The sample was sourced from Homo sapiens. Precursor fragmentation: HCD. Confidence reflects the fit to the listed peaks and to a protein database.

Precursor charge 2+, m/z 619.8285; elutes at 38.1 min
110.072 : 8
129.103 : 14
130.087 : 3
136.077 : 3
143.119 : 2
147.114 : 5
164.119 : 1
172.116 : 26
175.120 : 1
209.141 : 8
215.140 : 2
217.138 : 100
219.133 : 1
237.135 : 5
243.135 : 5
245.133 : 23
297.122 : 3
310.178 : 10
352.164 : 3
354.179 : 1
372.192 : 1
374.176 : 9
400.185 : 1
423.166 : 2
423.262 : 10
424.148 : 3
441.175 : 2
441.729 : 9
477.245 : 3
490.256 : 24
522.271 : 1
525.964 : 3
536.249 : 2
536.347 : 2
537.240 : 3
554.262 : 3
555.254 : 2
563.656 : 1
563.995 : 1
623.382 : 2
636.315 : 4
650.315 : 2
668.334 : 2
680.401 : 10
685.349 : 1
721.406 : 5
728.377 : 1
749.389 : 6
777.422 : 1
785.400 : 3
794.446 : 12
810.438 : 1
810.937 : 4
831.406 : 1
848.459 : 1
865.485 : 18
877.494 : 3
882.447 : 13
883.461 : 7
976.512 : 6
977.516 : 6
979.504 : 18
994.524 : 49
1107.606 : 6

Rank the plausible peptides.
1) MIEANGSILYK: 0.99

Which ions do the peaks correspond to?
129.10 y1-H2O, 130.09 y1-NH3, 136.08 imm. Y, 147.11 y1, 215.14 int. IE-CO, 217.14 a2, 243.14 int. IE, 245.13 b2, 310.18 y2, 372.19 int. NGSI, 374.18 b3, 423.26 y3, 536.35 y4, 623.38 y5, 680.40 y6, 777.42 y7-NH3, 794.45 y7, 848.46 y8-NH3, 865.49 y8, 976.51 y9-H2O, 977.52 y9-H2O isotope, 994.52 y9, 1107.61 y10

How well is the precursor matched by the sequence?
Calculated m/z 619.8261 implies an error of +3.9 ppm.

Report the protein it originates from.
Bone morphogenetic protein 15 (BMP15, O95972), residues 369 to 379.

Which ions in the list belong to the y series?
y1, y2, y3, y4, y5, y6, y7, y8, y9 and y10.

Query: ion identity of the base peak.
m/z 217.138 represents a2, namely the first 2 residues (MI), charge 1+, minus CO.